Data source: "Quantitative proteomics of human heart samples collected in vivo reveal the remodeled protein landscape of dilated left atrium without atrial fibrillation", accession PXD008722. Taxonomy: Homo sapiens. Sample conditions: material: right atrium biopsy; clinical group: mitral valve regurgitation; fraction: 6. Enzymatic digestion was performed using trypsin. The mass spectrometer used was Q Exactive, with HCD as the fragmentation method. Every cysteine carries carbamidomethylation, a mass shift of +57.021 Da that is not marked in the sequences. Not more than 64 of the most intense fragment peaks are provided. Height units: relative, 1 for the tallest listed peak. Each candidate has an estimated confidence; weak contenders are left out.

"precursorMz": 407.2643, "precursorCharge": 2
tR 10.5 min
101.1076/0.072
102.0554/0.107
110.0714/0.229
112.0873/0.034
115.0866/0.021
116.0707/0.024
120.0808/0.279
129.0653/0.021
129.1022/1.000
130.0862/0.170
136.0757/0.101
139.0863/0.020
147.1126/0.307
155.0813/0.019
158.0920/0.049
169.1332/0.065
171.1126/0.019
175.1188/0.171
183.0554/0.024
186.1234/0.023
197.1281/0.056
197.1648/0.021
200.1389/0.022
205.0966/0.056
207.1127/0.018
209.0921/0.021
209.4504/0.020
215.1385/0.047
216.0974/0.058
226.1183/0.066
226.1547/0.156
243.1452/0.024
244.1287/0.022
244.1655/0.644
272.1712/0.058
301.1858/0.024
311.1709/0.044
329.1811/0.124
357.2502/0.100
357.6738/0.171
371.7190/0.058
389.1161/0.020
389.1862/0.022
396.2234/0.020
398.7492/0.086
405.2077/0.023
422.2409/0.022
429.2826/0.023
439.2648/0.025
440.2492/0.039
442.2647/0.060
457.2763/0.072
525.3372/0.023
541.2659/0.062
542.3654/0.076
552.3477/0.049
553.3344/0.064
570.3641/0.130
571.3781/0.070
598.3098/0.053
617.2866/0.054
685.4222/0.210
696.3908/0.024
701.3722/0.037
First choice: KNTILPK
Assignment confidence: near certain, 99%
Modifications: none
Monoisotopic mass: 812.5120 Da
Precursor mass error: +2.5 ppm
Intensity explained: 62%
From protein: Small ribosomal subunit protein uS14m (MRPS14, O60783)
Protein positions: 59-65
Order not shown by the fragments: T3-I4
Peak identities: a1+ = 101.1076 | y1-H2O+ = 129.1022 | y1-NH3+ = 130.0862 | y1+ = 147.1126 | b2-NH3+ = 226.1183 | y2-H2O+ = 226.1547 | b2+ = 243.1452 | y2+ = 244.1655 | int NTI-H2O = 311.1709 | int NTI = 329.1811 | y3+ = 357.2502 | precursor-NH3++ = 398.7492 | a4+ = 429.2826 | b4-H2O+ = 439.2648 | b4-NH3+ = 440.2492 | int NTIL = 442.2647 | b4+ = 457.2763 | a5+ = 542.3654 | b5-H2O+ = 552.3477 | b5-NH3+ = 553.3344 | b5+ = 570.3641 | y5+ = 571.3781 | y6+ = 685.4222